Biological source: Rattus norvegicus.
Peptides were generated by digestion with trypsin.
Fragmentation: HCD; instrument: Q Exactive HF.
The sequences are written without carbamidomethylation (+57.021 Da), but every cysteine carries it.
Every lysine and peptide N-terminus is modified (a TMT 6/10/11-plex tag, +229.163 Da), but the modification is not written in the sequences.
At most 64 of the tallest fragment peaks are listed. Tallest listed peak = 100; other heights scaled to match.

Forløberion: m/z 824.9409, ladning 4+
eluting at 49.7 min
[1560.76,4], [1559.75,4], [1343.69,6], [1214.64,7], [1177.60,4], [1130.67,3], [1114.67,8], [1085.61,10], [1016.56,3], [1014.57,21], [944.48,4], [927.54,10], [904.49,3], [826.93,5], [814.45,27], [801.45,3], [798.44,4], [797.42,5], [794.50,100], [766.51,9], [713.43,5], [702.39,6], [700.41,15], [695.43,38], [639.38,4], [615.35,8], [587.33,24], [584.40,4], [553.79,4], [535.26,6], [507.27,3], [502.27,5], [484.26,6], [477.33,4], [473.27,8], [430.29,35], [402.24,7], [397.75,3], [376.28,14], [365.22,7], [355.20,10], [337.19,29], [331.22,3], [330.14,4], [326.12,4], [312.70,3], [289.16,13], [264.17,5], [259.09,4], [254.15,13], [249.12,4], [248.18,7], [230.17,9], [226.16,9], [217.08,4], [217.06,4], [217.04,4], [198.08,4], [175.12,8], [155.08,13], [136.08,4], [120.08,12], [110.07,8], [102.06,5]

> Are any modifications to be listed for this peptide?
No, there is none to report.

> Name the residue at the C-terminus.
That is arginine (R).

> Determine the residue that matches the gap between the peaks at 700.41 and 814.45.
The separation is 114.04, consistent with asparagine (N) at residue mass 114.04.

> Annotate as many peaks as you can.
102.06 immonium E
120.08 immonium F
155.08 PG internal
175.12 y1
217.08 SE internal
230.17 cleaved tag
249.12 TF internal
254.15 VPG internal
259.09 EE internal
289.16 y2
330.14 SGGQ internal
331.22 b1
355.20 PGVT internal
365.22 VPPA internal
402.24 y3
430.29 b2
502.27 PGVTF internal
587.33 y5
615.35 PGVTFL internal
695.43 b5
700.41 y6
794.50 b6
797.42 y7-NH3
814.45 y7
927.54 y8
1014.57 y9
1085.61 y10
1130.67 b10-H2O
1214.64 y11
1343.69 y12
1559.75 y14
1560.76 y14 13C

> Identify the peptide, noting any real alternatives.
{"TVPPAVPGVTFLSGGQSEEEASLNLNAINR": "99%"}

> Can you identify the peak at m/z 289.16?
That peak, m/z 289.16, is y2: the last 2 residues (NR), charge 1+.

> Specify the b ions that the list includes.
b1, b2, b5 and b6.

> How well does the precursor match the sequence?
Taking 824.9386 as the calculated m/z, the error equals +2.8 ppm.